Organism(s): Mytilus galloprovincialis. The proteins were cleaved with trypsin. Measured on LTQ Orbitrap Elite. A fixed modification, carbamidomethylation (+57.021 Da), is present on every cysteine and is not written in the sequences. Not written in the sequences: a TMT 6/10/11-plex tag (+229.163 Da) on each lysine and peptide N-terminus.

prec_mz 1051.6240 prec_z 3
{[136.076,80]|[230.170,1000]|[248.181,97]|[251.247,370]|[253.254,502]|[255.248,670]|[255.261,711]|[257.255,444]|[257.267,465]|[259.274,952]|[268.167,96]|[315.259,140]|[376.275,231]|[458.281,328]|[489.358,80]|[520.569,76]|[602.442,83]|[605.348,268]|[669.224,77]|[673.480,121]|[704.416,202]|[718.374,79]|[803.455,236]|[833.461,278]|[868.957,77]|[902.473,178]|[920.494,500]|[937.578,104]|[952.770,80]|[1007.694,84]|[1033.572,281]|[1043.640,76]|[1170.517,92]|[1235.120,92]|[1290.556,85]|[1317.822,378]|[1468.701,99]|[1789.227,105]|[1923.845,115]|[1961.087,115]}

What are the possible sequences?
IDFVESLPANYKPGLIYTALLK (near certain)

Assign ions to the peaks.
- 230.170: intact tag
- 920.494: b6
- 1317.822: y10
- 458.281: b2
- 1033.572: b7
- 833.461: b5
- 605.348: b3
- 803.455: int PANYK
- 376.275: y1
- 704.416: b4
- 902.473: b6-H2O
- 315.259: a1
- 673.480: y4
- 268.167: int PGL
- 602.442: y3
- 489.358: y2
- 136.076: Y immonium